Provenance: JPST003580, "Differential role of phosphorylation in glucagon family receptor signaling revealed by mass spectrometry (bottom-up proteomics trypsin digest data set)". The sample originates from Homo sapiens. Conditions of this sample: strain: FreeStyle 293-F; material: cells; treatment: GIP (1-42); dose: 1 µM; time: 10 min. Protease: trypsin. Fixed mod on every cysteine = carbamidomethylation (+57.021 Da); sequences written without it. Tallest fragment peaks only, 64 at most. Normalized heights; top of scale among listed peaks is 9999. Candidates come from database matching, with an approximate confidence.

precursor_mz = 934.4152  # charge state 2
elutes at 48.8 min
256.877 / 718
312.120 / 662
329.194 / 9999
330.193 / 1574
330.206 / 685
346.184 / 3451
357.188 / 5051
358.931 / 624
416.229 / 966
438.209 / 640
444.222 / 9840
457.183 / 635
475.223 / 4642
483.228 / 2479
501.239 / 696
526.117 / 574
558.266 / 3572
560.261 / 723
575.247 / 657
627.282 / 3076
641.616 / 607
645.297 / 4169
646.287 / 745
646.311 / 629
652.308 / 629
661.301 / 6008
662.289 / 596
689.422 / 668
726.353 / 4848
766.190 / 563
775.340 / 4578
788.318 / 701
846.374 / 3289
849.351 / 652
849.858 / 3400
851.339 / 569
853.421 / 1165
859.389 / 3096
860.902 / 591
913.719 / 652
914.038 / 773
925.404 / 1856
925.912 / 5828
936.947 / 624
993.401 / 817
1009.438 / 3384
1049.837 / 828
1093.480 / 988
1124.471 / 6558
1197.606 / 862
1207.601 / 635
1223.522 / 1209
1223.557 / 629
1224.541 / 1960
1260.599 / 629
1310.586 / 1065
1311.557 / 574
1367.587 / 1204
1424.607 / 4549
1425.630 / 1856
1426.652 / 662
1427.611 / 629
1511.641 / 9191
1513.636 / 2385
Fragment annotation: none
Peptide candidates: unidentified